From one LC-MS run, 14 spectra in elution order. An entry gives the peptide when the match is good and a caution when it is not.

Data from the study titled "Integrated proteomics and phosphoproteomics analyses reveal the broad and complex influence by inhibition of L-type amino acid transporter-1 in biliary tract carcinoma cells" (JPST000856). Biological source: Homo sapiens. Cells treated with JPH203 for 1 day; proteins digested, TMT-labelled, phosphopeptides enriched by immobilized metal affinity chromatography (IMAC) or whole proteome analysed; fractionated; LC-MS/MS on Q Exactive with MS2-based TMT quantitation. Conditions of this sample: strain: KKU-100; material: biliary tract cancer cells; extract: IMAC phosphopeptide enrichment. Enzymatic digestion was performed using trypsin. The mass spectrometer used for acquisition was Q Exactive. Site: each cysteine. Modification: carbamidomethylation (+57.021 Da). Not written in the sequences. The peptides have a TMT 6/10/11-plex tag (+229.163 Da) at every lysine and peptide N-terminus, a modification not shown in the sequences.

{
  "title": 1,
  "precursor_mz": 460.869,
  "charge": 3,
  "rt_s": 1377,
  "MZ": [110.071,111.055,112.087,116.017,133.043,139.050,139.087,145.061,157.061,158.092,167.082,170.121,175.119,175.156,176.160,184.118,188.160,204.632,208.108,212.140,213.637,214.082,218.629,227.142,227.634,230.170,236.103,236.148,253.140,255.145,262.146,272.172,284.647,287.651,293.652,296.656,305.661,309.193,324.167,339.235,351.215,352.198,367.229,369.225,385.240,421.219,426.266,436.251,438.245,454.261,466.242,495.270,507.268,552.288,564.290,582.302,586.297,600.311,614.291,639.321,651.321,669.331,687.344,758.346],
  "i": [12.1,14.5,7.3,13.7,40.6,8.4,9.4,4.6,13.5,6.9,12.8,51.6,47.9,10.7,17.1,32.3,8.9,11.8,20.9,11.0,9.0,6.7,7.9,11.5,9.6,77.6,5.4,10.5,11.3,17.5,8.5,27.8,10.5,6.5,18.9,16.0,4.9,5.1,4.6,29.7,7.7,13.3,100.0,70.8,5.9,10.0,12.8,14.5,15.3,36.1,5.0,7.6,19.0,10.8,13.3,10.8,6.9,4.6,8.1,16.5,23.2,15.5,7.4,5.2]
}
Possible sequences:
* HSCSGSS(ph)PPR (0.95)
Monoisotopic mass: 1379.5856 Da; Order not fixed by the main ion series: S4-G5, S6-S7
Explained peaks: 367.23 b1, 230.17 cleaved tag, 369.23 y3, 175.12 y1, 133.04 Imm-C(cam), 454.26 b2, 184.12 b1^2+, 339.24 a1, 272.17 y2, 255.15 y2-NH3, 669.33 y7-H3PO4, 438.25 y4-H3PO4, 436.25 b2-H2O, 352.20 y3-NH3, 426.27 a2, 110.07 Imm-H, 582.30 y6-H3PO4, 227.63 b2^2+, 614.29 b3, 218.63 b2-H2O^2+, 351.22 y3-H2O, 112.09 Imm-R-NH3, 586.30 a3, 158.09 y1-NH3, 758.35 b5, 145.06 internal SG

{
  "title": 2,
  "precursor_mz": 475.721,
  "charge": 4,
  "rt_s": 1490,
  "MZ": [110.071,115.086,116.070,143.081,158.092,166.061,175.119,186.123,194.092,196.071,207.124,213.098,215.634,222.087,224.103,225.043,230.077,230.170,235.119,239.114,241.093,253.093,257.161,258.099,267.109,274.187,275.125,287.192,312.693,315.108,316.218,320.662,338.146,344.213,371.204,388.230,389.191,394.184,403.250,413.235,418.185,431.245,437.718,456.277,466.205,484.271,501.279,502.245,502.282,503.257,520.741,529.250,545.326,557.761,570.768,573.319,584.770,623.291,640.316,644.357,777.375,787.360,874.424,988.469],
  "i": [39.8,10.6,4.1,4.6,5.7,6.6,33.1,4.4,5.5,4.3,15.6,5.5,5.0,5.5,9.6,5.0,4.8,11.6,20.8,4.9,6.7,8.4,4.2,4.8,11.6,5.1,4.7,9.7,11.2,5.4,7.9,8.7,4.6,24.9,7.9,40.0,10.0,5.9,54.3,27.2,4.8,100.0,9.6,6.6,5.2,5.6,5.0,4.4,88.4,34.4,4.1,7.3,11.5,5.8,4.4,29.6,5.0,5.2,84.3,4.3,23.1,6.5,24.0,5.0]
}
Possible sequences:
* GGSAAATS(ph)NPHHDNVR (0.90)
* GGSAAAT(ph)SNPHHDNVR (0.05)
The site of the modification is ambiguous.
Monoisotopic mass: 1898.8587 Da; Order not fixed by the main ion series: T7-S8
Explained peaks (first sequence): 431.25 b3, 502.28 b4, 640.32 y5, 403.25 a3, 388.23 y3, 110.07 Imm-H, 503.26 y4, 175.12 y1, 573.32 b5, 413.24 b3-H2O, 344.21 b2, 874.42 y7, 777.38 y6, 235.12 internal PH, 207.12 internal PH-CO, 230.17 cleaved tag, 545.33 a5, 115.09 internal AA-CO, 389.19 y6^2+, 287.19 b1, 437.72 y7^2+, 320.66 y5^2+, 253.09 internal HD, 316.22 a2, 371.20 y3-NH3, 529.25 y9-H3PO4^2+, 158.09 y1-NH3, 484.27 b4-H2O, 623.29 y5-NH3, 466.21 internal HDNV, 274.19 y2, 988.47 y8, 230.08 internal DN, 275.13 internal HH, 143.08 internal AA, 644.36 b6, 257.16 y2-NH3

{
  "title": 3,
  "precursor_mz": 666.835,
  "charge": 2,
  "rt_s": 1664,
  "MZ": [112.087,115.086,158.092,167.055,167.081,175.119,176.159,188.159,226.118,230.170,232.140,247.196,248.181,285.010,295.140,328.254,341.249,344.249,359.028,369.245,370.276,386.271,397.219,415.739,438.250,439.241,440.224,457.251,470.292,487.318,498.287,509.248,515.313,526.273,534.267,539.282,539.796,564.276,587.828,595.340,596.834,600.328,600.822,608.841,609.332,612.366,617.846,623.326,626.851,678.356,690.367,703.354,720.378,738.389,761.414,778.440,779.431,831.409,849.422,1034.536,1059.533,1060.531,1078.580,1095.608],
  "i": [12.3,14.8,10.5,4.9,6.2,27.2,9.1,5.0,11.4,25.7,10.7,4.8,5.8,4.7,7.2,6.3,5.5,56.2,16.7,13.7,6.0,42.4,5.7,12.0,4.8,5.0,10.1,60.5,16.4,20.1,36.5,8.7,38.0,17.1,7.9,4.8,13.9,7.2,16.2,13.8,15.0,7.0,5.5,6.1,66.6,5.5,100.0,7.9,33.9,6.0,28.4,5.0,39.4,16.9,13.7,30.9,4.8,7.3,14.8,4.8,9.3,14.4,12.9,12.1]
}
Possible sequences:
* REPPS(ph)PQGR (0.99)
Monoisotopic mass: 1331.6550 Da; Order not fixed by the main ion series: P4-S5, P6-Q7
Explained peaks: 617.85 p-H3PO4^2+, 457.25 y4, 386.27 b1, 720.38 y7-H3PO4, 515.31 b2, 498.29 b2-NH3, 778.44 b5-H3PO4, 175.12 y1, 230.17 cleaved tag, 487.32 a2, 526.27 y5-H3PO4, 849.42 y8-H3PO4, 595.34 b3-NH3, 112.09 Imm-R-NH3, 226.12 internal PQ, 232.14 y2, 158.09 y1-NH3, 440.22 y4-NH3, 623.33 y6-H3PO4, 612.37 b3, 439.24 y4-H2O, 438.25 b6-H3PO4^2+

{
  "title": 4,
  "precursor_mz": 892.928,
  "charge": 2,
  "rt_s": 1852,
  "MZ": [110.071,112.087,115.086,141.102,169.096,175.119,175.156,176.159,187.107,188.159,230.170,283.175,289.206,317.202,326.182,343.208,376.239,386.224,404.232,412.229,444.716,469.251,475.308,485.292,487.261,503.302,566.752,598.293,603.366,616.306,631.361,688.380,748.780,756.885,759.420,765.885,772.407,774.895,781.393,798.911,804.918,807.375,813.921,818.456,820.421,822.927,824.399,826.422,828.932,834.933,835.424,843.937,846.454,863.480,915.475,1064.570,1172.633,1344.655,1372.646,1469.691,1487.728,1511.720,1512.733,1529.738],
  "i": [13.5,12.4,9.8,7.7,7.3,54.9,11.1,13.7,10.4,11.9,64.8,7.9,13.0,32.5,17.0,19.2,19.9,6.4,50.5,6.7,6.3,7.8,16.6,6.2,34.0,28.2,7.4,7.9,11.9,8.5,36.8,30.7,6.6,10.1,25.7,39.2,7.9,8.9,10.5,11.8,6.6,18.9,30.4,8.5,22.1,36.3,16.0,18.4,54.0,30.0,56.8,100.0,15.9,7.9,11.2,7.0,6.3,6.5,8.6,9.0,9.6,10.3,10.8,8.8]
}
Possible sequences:
* SSVQGASS(ph)REGSPAR (0.80)
* SSVQGASSREGS(ph)PAR (0.15)
The site of the modification is ambiguous.
Explained peaks (first sequence): 843.94 p-H3PO4^2+, 230.17 cleaved tag, 175.12 y1, 404.23 b2, 631.36 b4, 487.26 y5, 317.20 b1, 688.38 b5, 503.30 b3, 759.42 b6, 376.24 a2, 343.21 y3, 326.18 y3-NH3, 475.31 a3, 846.45 b7, 289.21 a1, 112.09 Imm-R-NH3, 603.37 a4, 915.48 b8-H3PO4, 187.11 internal SV, 756.89 b14-H3PO4^2+, 818.46 a7, 616.31 y6, 598.29 y6-H2O, 772.41 y7, 469.25 y5-H2O, 141.10 internal PA-CO, 169.10 internal PA, 412.23 y4-H2O, 386.22 b2-H2O, 485.29 b3-H2O

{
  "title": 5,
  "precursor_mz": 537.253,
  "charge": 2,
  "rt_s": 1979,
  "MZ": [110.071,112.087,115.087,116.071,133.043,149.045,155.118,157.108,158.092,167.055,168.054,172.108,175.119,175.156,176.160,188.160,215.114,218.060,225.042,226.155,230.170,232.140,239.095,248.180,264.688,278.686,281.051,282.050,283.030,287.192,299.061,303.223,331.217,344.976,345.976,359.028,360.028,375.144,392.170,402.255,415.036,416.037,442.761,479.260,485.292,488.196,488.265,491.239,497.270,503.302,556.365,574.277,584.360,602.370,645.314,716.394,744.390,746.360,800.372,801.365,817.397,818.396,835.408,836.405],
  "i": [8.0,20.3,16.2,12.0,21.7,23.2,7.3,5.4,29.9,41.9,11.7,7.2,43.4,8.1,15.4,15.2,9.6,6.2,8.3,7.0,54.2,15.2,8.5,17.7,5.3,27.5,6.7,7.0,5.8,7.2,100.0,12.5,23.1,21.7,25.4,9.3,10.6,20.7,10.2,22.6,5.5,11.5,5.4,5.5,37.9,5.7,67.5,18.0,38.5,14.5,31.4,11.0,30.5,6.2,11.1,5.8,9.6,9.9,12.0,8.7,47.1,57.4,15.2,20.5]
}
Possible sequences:
* TAT(ph)VCGR (0.99)
Monoisotopic mass: 1072.4939 Da; Order not fixed by the main ion series: none
Explained peaks: 488.27 p-H3PO4^2+, 230.17 cleaved tag, 175.12 y1, 485.29 b3-H3PO4, 584.36 b4-H3PO4, 158.09 y1-NH3, 331.22 b1, 402.26 b2, 133.04 Imm-C(cam), 375.14 y3-NH3, 112.09 Imm-R-NH3, 491.24 y4, 232.14 y2, 303.22 a1, 645.31 y6-H3PO4, 574.28 y5-H3PO4, 392.17 y3, 215.11 y2-NH3, 744.39 b5-H3PO4, 157.11 y1-H2O

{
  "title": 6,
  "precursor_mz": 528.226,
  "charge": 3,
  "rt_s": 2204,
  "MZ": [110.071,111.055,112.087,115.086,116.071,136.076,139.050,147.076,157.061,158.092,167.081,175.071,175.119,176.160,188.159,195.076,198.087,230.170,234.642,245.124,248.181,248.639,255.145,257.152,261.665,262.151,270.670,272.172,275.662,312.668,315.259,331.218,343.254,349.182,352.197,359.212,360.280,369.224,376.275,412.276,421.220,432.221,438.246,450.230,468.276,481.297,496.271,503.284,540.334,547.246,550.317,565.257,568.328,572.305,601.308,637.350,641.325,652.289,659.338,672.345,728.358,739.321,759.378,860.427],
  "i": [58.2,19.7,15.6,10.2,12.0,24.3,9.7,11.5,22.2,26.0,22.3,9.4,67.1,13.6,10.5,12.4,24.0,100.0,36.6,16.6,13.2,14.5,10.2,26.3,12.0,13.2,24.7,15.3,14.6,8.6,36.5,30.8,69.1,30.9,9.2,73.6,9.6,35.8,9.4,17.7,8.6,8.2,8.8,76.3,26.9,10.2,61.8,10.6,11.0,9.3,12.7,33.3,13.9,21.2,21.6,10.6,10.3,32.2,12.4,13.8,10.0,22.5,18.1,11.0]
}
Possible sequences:
* LCS(ph)SSSSDTSSR (0.70)
* LCSSS(ph)SSDTSSR (0.15)
* LCSS(ph)SSSDTSSR (0.10)
The site of the modification is ambiguous.
Explained peaks (first sequence): 230.17 cleaved tag, 450.23 y4, 343.25 b1, 175.12 y1, 315.26 a1, 565.26 y5, 652.29 y6, 349.18 y3, 158.09 y1-NH3, 739.32 y7, 572.31 b3-H3PO4, 245.12 y2-NH3, 112.09 Imm-R-NH3, 262.15 y2, 659.34 b4-H3PO4, 503.28 b2, 547.25 y5-H2O, 432.22 y4-H2O

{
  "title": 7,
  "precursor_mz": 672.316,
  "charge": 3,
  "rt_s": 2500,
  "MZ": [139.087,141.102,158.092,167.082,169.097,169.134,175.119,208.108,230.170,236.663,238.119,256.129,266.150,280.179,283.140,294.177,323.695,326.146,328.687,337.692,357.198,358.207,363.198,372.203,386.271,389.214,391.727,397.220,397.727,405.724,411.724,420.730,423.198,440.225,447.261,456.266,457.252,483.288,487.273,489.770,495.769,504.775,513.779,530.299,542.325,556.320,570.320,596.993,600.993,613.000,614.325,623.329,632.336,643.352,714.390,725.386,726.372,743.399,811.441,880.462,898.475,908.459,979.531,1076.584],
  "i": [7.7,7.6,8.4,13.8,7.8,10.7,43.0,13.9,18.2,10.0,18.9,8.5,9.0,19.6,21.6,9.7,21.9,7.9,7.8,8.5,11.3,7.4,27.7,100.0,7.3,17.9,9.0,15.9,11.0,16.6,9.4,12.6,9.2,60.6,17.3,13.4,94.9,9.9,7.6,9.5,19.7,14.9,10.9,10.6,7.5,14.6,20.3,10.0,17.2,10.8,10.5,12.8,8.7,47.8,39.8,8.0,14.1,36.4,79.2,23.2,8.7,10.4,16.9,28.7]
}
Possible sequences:
* RNSSS(ph)PVS(ph)PASVPGQR (0.80)
* RNSS(ph)SPVS(ph)PASVPGQR (0.15)
The site of the modification is ambiguous.
Explained peaks (first sequence): 372.20 b5-H3PO4^2+, 457.25 y4, 811.44 y8, 440.23 y4-NH3, 643.35 y6, 175.12 y1, 714.39 y7, 743.40 b5-H3PO4, 1076.58 y11-H3PO4, 880.46 y9-H3PO4, 283.14 internal PGQ, 570.32 b3-NH3, 238.12 internal PAS-H2O, 230.17 cleaved tag, 979.53 y10-H3PO4, 397.22 y8-H2O^2+, 556.32 y5, 420.73 b6-H3PO4^2+, 483.29 b2-NH3, 294.18 b3^2+, 256.13 internal PAS, 337.69 b4^2+, 158.09 y1-NH3, 169.10 internal PA, 328.69 b4-H2O^2+, 141.10 internal PA-CO, 386.27 b1

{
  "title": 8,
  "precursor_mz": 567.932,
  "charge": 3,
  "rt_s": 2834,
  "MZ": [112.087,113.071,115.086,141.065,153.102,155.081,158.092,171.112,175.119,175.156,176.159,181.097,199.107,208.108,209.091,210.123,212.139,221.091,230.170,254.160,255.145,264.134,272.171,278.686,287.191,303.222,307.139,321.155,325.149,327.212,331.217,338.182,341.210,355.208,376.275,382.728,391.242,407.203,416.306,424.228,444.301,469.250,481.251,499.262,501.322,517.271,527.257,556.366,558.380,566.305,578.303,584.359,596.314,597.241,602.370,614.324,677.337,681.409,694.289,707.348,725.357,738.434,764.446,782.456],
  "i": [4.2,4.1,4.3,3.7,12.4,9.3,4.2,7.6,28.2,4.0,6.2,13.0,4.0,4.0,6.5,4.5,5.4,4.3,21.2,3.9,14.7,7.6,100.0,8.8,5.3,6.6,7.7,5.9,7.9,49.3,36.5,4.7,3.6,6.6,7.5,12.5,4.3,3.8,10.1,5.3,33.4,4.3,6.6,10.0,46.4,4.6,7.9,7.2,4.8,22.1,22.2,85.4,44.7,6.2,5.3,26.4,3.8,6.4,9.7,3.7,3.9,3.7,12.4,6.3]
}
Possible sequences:
* TLGT(ph)PTQPGST(ph)PR (0.55)
* TLGTPT(ph)QPGST(ph)PR (0.40)
The site of the modification is ambiguous.
Explained peaks (first sequence): 272.17 y2, 584.36 b4-H3PO4, 501.32 b3, 596.31 y6-H3PO4, 331.22 b1, 444.30 b2, 175.12 y1, 230.17 cleaved tag, 255.15 y2-NH3, 181.10 internal PT-H2O, 416.31 a2, 499.26 y5-H3PO4, 694.29 y6, 155.08 internal PG, 171.11 internal LG, 303.22 a1, 355.21 y3-H3PO4, 681.41 b5-H3PO4, 782.46 b6-H3PO4, 597.24 y5, 158.09 y1-NH3, 112.09 Imm-R-NH3, 199.11 internal PT, 254.16 y2-H2O

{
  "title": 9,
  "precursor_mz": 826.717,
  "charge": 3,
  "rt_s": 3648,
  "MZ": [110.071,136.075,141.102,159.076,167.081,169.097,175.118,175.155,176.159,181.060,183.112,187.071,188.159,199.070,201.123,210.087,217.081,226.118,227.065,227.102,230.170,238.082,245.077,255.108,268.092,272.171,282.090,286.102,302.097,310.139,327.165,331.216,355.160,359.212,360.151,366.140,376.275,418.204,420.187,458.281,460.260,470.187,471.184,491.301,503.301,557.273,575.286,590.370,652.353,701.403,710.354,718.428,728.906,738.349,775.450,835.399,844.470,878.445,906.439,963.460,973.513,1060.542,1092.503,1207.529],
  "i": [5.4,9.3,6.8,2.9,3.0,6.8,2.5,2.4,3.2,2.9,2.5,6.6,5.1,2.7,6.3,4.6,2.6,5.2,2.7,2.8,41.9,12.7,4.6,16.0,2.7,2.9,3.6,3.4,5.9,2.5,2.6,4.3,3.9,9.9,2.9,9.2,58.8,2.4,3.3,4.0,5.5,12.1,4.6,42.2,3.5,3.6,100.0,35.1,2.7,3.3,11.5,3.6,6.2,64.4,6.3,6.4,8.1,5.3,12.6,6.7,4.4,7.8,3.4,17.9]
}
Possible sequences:
* ETDYPAGEDLSES(ph)GQVDK (0.85)
* ETDYPAGEDLS(ph)ESGQVDK (0.15)
The site of the modification is ambiguous.
Monoisotopic mass: 2477.1253 Da; Order not fixed by the main ion series: L10-S13
Explained peaks (first sequence): 575.29 b3, 738.35 b4, 376.28 y1, 491.30 y2, 230.17 cleaved tag, 590.37 y3, 1207.53 b9, 906.44 b6, 470.19 internal PAGED, 710.35 a4, 359.21 b1, 136.08 Imm-Y, 844.47 y6-H3PO4, 1060.54 y8-H3PO4, 169.10 internal PA, 141.10 internal PA-CO, 963.46 b7, 187.07 internal GE, 835.40 b5, 201.12 internal LS, 775.45 y5, 302.10 internal GED, 460.26 b2, 878.45 a6, 226.12 internal PAG, 245.08 internal ED, 973.51 y7-H3PO4, 331.22 a1, 355.16 internal PAGE, 718.43 y4, 557.27 b3-H2O, 1092.50 b8, 701.40 y4-NH3, 159.08 internal GE-CO, 227.07 internal ED-H2O, 199.07 internal TD-H2O, 217.08 internal TD, 183.11 internal LS-H2O

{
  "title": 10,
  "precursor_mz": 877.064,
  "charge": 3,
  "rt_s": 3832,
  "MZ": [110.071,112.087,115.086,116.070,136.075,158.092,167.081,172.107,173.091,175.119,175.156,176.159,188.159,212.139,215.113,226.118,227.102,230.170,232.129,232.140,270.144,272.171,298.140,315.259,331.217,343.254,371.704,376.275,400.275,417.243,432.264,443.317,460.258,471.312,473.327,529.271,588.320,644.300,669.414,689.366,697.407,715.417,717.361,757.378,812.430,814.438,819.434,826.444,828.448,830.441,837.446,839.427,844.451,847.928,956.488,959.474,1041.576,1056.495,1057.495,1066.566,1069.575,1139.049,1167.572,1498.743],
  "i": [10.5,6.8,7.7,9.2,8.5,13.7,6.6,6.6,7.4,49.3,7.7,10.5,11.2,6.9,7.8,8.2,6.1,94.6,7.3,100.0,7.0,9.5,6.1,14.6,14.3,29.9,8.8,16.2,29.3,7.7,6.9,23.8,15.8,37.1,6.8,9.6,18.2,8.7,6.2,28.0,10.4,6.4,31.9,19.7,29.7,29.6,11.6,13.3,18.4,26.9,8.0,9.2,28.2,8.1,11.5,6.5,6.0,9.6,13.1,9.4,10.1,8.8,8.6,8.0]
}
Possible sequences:
* TEQELPRPQS(ph)PSDLDS(ph)LDGR (0.99)
Monoisotopic mass: 2628.1673 Da; Order not fixed by the main ion series: P6-D18
Explained peaks: 232.14 y2, 230.17 cleaved tag, 175.12 y1, 717.36 b4, 812.43 b5-H2O, 689.37 b10-H3PO4^2+, 830.44 b5, 757.38 y7-H3PO4, 588.32 b3, 460.26 b2, 331.22 b1, 158.09 y1-NH3, 1056.50 y10-H3PO4, 529.27 y5-H3PO4, 1066.57 b7-NH3, 644.30 y6-H3PO4, 215.11 y2-NH3, 432.26 a2, 112.09 Imm-R-NH3

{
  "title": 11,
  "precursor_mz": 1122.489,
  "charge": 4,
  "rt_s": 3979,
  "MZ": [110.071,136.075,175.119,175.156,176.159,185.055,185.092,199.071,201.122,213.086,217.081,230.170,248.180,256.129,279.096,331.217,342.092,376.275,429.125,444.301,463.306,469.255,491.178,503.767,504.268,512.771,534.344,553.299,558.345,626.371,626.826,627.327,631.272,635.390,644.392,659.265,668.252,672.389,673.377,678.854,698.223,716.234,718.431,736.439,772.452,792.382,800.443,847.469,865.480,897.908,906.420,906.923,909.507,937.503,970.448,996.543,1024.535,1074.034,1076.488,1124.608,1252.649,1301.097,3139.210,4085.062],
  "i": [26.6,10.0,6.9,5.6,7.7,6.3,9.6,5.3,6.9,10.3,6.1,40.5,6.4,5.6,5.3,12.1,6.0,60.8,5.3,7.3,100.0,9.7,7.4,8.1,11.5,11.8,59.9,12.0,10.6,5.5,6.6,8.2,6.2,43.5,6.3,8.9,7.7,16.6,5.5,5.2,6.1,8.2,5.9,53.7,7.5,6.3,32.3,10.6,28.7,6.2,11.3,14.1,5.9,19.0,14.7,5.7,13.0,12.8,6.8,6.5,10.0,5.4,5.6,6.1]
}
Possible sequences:
* TINNQHSVESQDNDQPDYDS(ph)VAS(ph)DEDTDLETTASK (0.20)
* TINNQHSVESQDNDQPDYDSVAS(ph)DEDT(ph)DLETTASK (0.15)
* TINNQHSVESQDNDQPDYDS(ph)VASDEDT(ph)DLETTASK (0.15)
* TINNQHSVESQDNDQPDY(ph)DS(ph)VASDEDTDLETTASK (0.10)
The site of the modification is ambiguous.
Explained peaks (first sequence): 463.31 y2, 376.28 y1, 534.34 y3, 736.44 y5, 635.39 y4, 230.17 cleaved tag, 800.44 b5, 865.48 y6, 110.07 Imm-H, 937.50 b6, 672.39 b4, 970.45 b15^2+, 906.92 b14^2+ 13C, 1024.54 b7, 331.22 b1, 553.30 b8-H2O^2+, 512.77 b7^2+, 906.42 b14^2+, 558.35 b3, 847.47 y6-H2O, 213.09 internal PD, 136.08 Imm-Y, 1252.65 b9, 469.26 b6^2+, 185.09 internal PD-CO, 627.33 b9^2+ 13C, 503.77 b7-H2O^2+, 772.45 a5, 491.18 internal PDYD, 444.30 b2, 1076.49 b17^2+, 626.83 b9^2+, 644.39 a4, 897.91 b14-NH3^2+, 217.08 internal ES, 718.43 y5-H2O, 909.51 a6, 996.54 a7, 199.07 internal ES-H2O, 279.10 internal DY

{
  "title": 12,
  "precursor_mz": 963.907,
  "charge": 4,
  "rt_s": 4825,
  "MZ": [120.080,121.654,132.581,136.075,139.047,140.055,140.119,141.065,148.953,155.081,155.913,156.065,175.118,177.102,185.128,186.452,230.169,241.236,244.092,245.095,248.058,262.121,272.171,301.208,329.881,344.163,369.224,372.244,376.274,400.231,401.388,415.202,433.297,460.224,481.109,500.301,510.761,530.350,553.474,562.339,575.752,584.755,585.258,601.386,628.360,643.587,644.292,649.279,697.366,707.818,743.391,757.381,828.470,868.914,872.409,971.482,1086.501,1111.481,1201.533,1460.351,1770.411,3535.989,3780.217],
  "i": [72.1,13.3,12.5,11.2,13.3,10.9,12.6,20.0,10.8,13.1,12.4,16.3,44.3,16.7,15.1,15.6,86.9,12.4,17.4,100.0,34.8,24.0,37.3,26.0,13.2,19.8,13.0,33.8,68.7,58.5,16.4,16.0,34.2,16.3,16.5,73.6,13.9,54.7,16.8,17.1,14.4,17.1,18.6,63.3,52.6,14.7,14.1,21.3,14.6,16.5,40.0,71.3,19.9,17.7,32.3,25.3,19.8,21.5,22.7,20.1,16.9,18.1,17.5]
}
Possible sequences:
* AAQQDS(ph)DS(ph)DGEALGGNPM(ox)VAGFQDDVDLEDQPR (0.90)
Monoisotopic mass: 3851.5710 Da; Order not fixed by the main ion series: S6-Q23, E29-D30
Explained peaks: 230.17 cleaved tag, 500.30 b3, 120.08 Imm-F, 757.38 y6, 400.23 y3, 628.36 b4, 175.12 y1, 743.39 b5, 272.17 y2, 372.24 b2, 872.41 y7, 301.21 b1, 971.48 y8, 1201.53 y10, 1086.50 y9, 344.16 internal PM(ox)V, 415.20 internal PM(ox)VA, 644.29 y5

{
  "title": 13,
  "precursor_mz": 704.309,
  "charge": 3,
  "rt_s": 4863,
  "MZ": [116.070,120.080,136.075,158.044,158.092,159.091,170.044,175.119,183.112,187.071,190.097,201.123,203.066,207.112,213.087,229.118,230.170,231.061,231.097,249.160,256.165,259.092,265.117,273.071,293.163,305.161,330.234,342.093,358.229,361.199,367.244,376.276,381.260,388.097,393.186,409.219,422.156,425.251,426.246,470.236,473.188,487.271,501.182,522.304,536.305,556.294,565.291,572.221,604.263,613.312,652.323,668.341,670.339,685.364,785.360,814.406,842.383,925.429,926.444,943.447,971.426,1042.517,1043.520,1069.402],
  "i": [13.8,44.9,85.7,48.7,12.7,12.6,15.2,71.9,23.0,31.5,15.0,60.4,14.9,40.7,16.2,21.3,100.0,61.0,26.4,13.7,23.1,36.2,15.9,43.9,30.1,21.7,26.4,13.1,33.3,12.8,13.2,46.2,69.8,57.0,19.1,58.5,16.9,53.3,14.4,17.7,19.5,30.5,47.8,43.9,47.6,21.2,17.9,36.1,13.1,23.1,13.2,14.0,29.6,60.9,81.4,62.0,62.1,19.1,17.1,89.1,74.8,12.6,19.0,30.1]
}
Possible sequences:
* QES(ph)GGDGEVEEYLSFR (0.99)
Monoisotopic mass: 2109.9095 Da; Order not fixed by the main ion series: S3-E8, S14-F15
Explained peaks: 230.17 cleaved tag, 943.45 y7, 136.08 Imm-Y, 785.36 b6-H3PO4, 971.43 b8-H3PO4, 175.12 y1, 842.38 b7-H3PO4, 814.41 y6, 685.36 y5, 201.12 internal LS, 409.22 y3, 120.08 Imm-F, 522.30 y4, 259.09 internal EE, 358.23 b1, 187.07 internal GE, 487.27 b2, 1069.40 b8, 670.34 b5-H3PO4, 231.10 internal EE-CO, 330.23 a1, 613.31 b4-H3PO4, 183.11 internal LS-H2O, 305.16 y2-NH3, 229.12 internal EV, 556.29 b3-H3PO4, 422.16 internal EEY, 668.34 y5-NH3, 158.09 y1-NH3, 1042.52 y8

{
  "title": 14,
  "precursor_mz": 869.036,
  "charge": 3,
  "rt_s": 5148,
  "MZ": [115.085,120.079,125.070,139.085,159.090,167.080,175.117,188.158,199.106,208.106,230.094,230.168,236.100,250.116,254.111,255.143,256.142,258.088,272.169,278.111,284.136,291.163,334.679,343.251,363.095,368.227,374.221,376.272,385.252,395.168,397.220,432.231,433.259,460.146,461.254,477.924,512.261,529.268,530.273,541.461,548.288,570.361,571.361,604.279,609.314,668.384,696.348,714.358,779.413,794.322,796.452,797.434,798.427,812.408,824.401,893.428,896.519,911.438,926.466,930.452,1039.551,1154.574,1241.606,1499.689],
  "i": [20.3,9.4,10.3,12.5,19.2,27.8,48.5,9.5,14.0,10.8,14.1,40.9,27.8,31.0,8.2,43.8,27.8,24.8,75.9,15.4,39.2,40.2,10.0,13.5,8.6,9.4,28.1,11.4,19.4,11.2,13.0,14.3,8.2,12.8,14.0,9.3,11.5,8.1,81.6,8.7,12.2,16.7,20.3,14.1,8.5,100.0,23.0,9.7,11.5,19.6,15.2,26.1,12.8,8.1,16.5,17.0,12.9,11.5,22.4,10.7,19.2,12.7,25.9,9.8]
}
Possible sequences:
* SGSS(ph)PSQS(ph)PCSDLEEPWLPR (0.55)
* SGSSPS(ph)QS(ph)PCSDLEEPWLPR (0.40)
The site of the modification is ambiguous.
Explained peaks (first sequence): 668.38 y5, 530.27 b4-H3PO4, 272.17 y2, 175.12 y1, 255.14 y2-NH3, 230.17 cleaved tag, 284.14 internal PW, 374.22 b2, 256.14 internal PW-CO, 1241.61 y10, 258.09 internal PC, 926.47 y7, 794.32 b6-H2O, 385.25 y3, 159.09 Imm-W, 1039.55 y8, 230.09 internal PC-CO, 461.25 b3, 397.22 internal PWL, 460.15 internal PCSD, 1154.57 y9, 779.41 y6-H2O, 714.36 b6-H3PO4, 368.23 y3-NH3, 363.10 internal CSD, 433.26 a3